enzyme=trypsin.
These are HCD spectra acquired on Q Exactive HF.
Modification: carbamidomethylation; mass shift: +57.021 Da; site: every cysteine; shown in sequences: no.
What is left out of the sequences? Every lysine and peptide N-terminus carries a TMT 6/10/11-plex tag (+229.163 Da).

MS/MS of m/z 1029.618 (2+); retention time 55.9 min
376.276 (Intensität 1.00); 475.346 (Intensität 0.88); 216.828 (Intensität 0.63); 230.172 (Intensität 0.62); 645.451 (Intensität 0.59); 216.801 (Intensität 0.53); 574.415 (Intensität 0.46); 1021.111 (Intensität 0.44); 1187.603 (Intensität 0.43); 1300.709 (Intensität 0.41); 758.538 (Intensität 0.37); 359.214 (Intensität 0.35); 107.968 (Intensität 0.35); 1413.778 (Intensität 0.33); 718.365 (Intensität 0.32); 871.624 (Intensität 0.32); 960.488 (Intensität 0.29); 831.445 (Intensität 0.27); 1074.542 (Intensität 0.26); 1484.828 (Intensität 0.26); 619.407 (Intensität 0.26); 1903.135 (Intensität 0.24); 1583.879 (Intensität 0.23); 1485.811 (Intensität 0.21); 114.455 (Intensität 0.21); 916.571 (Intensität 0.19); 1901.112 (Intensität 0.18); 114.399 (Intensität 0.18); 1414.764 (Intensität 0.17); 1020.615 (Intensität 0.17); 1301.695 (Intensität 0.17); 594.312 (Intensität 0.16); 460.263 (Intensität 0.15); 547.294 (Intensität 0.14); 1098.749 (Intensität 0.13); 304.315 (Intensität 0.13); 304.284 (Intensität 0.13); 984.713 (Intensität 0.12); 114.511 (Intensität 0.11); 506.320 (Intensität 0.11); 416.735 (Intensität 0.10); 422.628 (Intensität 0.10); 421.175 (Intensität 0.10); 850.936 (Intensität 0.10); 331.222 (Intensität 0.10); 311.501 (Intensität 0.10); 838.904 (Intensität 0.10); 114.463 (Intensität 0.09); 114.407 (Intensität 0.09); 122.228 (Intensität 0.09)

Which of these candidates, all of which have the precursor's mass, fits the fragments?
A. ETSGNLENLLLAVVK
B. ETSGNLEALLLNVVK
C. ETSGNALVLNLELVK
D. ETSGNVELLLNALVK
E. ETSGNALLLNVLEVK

Option A: ETSGNLENLLLAVVK. Matching b and y ions: 20 for A, 12 for B, 7 for C, 7 for D and 7 for E.

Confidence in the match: 99%
Identified fragments:
230.172 → tag ion
331.222 → a1
359.214 → b1
376.276 → y1
460.263 → b2
475.346 → y2
547.294 → b3
574.415 → y3
645.451 → y4
718.365 → b5
758.538 → y5
831.445 → b6
871.624 → y6
960.488 → b7
984.713 → y7
1020.615 → parent-H2O 2+
1021.111 → parent-NH3 2+
1074.542 → b8
1098.749 → y8
1187.603 → b9
1300.709 → b10
1413.778 → b11
1484.828 → b12
1583.879 → b13